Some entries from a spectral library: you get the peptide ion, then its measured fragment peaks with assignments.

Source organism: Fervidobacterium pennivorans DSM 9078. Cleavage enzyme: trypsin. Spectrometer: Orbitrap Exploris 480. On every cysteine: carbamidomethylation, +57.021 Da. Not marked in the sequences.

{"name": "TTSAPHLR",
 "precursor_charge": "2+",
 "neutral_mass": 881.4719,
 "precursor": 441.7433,
 "mass": [120.081,129.102,130.086,136.075,138.066,143.118,147.113,157.095,158.092,159.077,171.113,175.104,175.121,180.088,185.092,190.097,203.102,208.107,212.118,217.116,226.552,240.111,254.112,257.140,260.143,261.661,262.156,268.107,272.124,278.120,278.152,284.149,285.134,295.151,302.160,303.143,305.161,310.129,363.192,381.203,399.216,406.197,407.182,410.226,410.724,423.220,424.207,425.190,425.259,434.238,476.262,505.287,522.315,577.309,588.280,593.350,605.304,607.303,680.383,708.350,711.345,736.342,781.433,782.379],
 "h": [29,60,48,4,10,7,32,10,20,6,5,20,5,8,6,18,12,8,5,4,11,4,5,80,6,12,9,4,9,4,14,3,100,10,16,4,39,6,7,30,5,6,44,3,5,4,17,14,4,4,7,5,36,16,4,10,58,4,54,12,7,11,6,6],
 "ann": ["","","","","","","","","y(1)-NH3","","","","y(1)","","b(2)-H2O","","b(2)","","","","","","","","","y(4)(2+)","","","b(3)-H2O","","","","","","","","","","","","","","","","","","","","y(3)","","","y(4)-NH3","y(4)","","","y(5)","","","y(6)","","","","y(7)",""]}
How sure: secure, 99%